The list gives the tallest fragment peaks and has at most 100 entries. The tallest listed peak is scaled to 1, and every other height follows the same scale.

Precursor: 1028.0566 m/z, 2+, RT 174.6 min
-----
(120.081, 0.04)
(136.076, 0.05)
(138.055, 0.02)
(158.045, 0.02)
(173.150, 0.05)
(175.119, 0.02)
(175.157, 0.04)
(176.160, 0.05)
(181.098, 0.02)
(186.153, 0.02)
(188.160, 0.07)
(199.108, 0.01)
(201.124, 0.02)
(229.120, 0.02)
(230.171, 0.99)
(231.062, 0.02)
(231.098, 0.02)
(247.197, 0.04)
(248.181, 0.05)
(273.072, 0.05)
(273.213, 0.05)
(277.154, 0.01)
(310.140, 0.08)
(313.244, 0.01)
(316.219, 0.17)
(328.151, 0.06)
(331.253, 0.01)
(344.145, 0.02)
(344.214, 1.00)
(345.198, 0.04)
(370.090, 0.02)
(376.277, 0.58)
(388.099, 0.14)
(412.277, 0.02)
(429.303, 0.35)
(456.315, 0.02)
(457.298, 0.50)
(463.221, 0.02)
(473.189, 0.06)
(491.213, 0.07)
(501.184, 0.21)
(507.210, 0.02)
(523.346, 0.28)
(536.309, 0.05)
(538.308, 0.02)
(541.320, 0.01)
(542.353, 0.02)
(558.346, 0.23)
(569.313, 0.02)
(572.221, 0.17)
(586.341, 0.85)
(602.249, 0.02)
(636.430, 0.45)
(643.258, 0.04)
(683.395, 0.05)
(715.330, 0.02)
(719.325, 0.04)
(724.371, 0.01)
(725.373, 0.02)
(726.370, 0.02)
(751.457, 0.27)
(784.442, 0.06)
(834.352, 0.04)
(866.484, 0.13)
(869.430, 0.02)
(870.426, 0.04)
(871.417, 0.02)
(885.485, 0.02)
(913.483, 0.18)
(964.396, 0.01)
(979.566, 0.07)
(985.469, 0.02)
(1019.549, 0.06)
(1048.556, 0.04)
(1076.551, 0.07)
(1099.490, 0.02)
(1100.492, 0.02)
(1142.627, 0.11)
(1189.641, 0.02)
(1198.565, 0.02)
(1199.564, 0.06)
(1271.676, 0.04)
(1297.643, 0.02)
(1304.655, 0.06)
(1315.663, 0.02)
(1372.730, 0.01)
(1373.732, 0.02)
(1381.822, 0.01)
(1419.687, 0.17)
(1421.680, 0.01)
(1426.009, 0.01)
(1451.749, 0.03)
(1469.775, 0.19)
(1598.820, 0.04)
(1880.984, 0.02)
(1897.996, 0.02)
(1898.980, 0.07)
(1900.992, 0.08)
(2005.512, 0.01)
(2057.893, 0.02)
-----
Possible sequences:
1. (tmt)-NIEPTEYIDDLFK(tmt)	0.99
Modifications: a TMT 6/10/11-plex tag on the N-terminus and a TMT 6/10/11-plex tag on K13
Calculated monoisotopic mass: 2054.0978 Da
Mass error: +0.4 ppm
Matched intensity: 78%
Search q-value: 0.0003
Observed mass: 2054.099 Da
Peak assignments: 120.081 -> immonium F; 136.076 -> immonium Y; 181.098 -> internal PT-H2O; 199.108 -> internal PT; 201.124 -> internal ID-CO; 229.120 -> internal ID; 230.171 -> cleaved tag; 231.062 -> internal DD; 231.098 -> internal TE; 277.154 -> internal YI; 310.140 -> internal EPT-H2O; 316.219 -> a1; 328.151 -> internal EPT; 344.145 -> internal IDD; 344.214 -> b1; 376.277 -> y1; 429.303 -> a2; 457.298 -> b2; 491.213 -> internal PTEY; 507.210 -> internal YIDD; 523.346 -> y2; 558.346 -> a3; 569.313 -> b3-NH3; 586.341 -> b3; 636.430 -> y3; 683.395 -> b4; 719.325 -> internal PTEYID; 751.457 -> y4; 784.442 -> b5; 866.484 -> y5; 885.485 -> a6; 913.483 -> b6; 979.566 -> y6; 1019.549 -> p-NH3(2+); 1048.556 -> a7; 1076.551 -> b7; 1142.627 -> y7; 1189.641 -> b8; 1271.676 -> y8; 1304.655 -> b9; 1372.730 -> y9; 1419.687 -> b10; 1469.775 -> y10; 1598.820 -> y11

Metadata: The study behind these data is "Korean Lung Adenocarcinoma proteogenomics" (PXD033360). Sample: Homo sapiens. Digest: trypsin. Instrument: Q Exactive; fragmentation: HCD.